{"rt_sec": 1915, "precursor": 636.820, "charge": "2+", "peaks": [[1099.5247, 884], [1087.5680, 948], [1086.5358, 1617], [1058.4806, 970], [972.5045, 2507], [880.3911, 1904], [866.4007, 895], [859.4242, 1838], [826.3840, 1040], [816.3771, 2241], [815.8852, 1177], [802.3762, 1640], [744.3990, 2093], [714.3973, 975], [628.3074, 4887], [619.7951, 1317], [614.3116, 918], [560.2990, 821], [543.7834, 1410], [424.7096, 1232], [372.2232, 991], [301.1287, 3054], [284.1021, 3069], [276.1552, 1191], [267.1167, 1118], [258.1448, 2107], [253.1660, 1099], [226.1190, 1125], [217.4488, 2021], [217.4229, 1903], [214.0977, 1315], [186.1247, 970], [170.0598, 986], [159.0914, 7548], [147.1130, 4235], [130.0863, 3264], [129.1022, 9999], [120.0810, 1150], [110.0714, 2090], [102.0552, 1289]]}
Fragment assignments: 147.11: y1 | 372.22: y3 | 744.40: y6 | 859.42: y7 | 972.50: y8 | 1086.54: y9 | 543.78: y9^2 | 301.13: b2 | 129.10: y1-18 | 130.09: y1-17 | 258.14: y2-17 | 284.10: b2-17 | 628.31: p-17^2 | 226.12: int PQ | 102.06: imm. E | 159.09: imm. W
Candidate: WNLDSREPQK - near certain, 99%
PTMs: none; Elemental formula: C55H85N17O18; Calculated mass: 1271.6258 Da; Share of listed intensity explained: 62%; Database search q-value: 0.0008; Source protein: Phostensin (Ppp1r18, Q8BQ30); Stretches of unproven order: S5-E7, P8-Q9

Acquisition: Sample: Mus musculus. Conditions of this sample: strain: NRAS-mutated mouse melanoma cells; material: cultured melanoma cells; medium: HAM F-12 with 10% fetal bovine serum; extract: anti-ARAF immunoprecipitation, on-bead tryptic digest. Proteins were digested with trypsin. Fragmentation: HCD; instrument: Q Exactive HF-X.